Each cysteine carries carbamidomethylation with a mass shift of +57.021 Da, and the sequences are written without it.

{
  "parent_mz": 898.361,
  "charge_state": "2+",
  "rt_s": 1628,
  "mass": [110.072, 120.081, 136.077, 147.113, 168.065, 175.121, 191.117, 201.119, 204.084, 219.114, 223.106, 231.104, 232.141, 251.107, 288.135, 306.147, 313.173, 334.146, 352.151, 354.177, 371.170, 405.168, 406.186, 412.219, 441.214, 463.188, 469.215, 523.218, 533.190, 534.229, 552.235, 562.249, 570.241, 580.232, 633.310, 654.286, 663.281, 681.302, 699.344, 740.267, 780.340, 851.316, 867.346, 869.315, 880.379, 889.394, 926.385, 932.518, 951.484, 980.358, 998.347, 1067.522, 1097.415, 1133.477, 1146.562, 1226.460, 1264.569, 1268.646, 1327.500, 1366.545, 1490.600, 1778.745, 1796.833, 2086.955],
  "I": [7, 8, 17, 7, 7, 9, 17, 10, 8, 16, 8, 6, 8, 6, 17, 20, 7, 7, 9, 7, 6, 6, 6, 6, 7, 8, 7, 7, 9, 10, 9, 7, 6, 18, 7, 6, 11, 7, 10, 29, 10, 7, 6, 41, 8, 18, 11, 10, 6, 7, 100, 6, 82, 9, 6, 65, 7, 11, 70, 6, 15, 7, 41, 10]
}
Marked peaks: 175.121 (y1), 232.141 (y2), 523.218 (y4), 580.232 (y5), 740.267 (y6), 869.315 (y7), 998.347 (y8), 1097.415 (y9), 1226.460 (y10), 1327.500 (y11), 1490.600 (y12), 219.114 (b2), 306.147 (b3), 469.215 (b4), 851.316 (y7-18), 980.358 (y8-18), 288.135 (b3-18), 552.235 (b5-18), 681.302 (b6-18), 191.117 (a2), 441.214 (a4), 352.151 (int. SYT), 120.081 (immonium F), 136.077 (immonium Y)
Assignment: AFSYTEVEECGCMGR
Confidence in the match: near certain, 99%
Not ruled out: none close
Calculated monoisotopic mass: 1794.7011 Da
Matched intensity: 63%
Backbone bonds with an ion: 12 of 14
Order not fixed by the main ion series: A1-F2, C12-M13

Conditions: The study's record names Homo sapiens and Trypanosoma cruzi cruzi. Cleaved with trypsin. Instrument: TripleTOF 6600.